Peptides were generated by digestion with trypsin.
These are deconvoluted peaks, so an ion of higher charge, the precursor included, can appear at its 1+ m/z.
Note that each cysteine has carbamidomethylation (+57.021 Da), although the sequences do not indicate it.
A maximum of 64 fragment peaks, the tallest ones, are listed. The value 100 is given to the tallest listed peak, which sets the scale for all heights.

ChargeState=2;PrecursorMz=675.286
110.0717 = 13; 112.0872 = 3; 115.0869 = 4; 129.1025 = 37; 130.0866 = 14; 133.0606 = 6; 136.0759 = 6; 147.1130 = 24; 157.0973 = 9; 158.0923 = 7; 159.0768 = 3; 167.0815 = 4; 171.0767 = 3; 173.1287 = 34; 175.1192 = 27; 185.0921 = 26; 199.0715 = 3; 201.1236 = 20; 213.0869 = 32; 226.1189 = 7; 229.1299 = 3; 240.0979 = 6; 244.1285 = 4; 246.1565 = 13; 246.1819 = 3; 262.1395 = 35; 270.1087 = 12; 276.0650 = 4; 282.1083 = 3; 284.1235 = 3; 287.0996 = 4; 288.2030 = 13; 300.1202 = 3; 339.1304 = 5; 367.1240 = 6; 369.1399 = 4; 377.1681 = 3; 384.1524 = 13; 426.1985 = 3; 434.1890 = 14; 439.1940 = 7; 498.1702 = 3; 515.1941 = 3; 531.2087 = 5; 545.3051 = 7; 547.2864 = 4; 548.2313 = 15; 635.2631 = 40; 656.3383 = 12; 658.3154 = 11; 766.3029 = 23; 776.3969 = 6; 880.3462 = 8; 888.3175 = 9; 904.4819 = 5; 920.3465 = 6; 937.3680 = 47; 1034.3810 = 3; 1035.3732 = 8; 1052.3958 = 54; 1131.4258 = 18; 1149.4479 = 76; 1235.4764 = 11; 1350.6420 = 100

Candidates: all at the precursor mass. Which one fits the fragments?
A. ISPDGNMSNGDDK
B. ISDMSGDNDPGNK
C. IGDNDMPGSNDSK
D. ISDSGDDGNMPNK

Answer: A
Matched b and y ions by option: 12 for A, 3 for B, 1 for C and 3 for D.

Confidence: 99%
Annotated peaks: 129.1025: y1-H2O+, 130.0866: y1-NH3+, 147.1130: y1+, 157.0973: int. SP-CO, 167.0815: int. SP-H2O, 173.1287: a2+, 185.0921: int. SP, 201.1236: b2+, 213.0869: int. PD, 244.1285: y2-H2O+, 262.1395: y2+, 270.1087: int. PDG, 282.1083: int. SPD-H2O, 287.0996: int. DGN, 300.1202: int. SPD, 377.1681: y3+, 384.1524: int. PDGN, 434.1890: y4+, 515.1941: int. PDGNM, 531.2087: y5-NH3+, 548.2313: y5+, 635.2631: y6+, 766.3029: y7+, 880.3462: y8+, 920.3465: y9-NH3+, 937.3680: y9+, 1034.3810: y10-H2O+, 1035.3732: y10-NH3+, 1052.3958: y10+, 1149.4479: y11+